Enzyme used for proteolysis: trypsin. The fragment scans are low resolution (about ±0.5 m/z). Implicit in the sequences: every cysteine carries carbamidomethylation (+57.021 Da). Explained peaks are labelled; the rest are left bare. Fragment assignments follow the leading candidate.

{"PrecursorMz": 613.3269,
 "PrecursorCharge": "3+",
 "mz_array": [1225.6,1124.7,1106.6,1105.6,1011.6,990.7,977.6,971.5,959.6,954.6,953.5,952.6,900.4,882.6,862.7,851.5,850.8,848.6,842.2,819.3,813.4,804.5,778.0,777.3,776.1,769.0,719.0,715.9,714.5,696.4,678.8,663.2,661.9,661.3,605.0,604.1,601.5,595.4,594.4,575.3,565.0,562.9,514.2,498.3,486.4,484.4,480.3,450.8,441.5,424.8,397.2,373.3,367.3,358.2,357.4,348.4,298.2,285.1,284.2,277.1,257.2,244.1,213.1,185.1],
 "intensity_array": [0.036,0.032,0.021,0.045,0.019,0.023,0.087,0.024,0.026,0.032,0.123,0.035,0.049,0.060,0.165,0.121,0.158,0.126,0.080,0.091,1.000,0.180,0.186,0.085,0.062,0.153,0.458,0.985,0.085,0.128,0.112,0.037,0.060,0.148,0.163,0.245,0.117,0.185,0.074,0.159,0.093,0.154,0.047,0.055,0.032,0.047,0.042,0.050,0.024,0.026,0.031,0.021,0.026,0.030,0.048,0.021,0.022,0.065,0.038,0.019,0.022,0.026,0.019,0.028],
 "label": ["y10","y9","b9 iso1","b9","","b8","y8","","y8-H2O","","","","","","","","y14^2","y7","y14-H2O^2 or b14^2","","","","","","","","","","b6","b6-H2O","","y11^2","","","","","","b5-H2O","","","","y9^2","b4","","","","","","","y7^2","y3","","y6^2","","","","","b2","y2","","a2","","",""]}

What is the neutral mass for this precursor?
That works out to 1836.959 Da: (m/z − 1.00728) × 3.

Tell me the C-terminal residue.
Residue: lysine (K).

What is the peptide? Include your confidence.
HFQTVTFEDLSK[Label:13C(6)15N(2)]LEK[Label:13C(6)15N(2)], very strong

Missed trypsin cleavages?
The peptide contains none.

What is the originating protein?
Formimidoylglutamase (hutG, A6QJH5), residues 25 to 39.